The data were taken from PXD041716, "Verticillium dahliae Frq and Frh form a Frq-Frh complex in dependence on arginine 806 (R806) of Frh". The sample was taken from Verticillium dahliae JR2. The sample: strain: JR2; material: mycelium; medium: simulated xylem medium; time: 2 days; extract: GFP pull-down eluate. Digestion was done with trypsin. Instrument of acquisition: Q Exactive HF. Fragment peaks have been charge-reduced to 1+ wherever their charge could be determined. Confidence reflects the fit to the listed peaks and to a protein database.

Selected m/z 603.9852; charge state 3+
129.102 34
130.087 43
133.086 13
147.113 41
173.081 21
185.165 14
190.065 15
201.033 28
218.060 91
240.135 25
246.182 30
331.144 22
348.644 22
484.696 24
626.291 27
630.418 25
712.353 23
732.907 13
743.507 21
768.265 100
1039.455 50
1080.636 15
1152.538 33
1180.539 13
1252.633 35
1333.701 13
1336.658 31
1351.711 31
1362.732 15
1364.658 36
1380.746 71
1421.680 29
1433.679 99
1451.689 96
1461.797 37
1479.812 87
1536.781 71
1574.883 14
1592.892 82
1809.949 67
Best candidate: GC[Carbamidomethyl]IVGQDLSVLALSIVK plus a calcium ion in place of two protons (+37.947 Da), site not determined, 90%
Source protein: 40S ribosomal protein S6 (BJF96_g298, A0A366NXJ3) | Taxon: Verticillium dahliae
Explained peaks: 147.113 is y1; 246.182 is y2; 630.418 is y6; 743.507 is y7; 1380.746 is y13; 1479.812 is y14; 1592.892 is y15; 218.060 is b2; 331.144 is b3; 768.265 is b7; 1180.539 is b11; 1364.658 is b13; 1451.689 is b14; 129.102 is y1-H2O; 130.087 is y1-NH3; 1362.732 is y13-H2O; 1461.797 is y14-H2O; 1574.883 is y15-H2O; 1433.679 is b14-H2O; 190.065 is a2; 1152.538 is a11; 1336.658 is a13; 1809.949 is precursor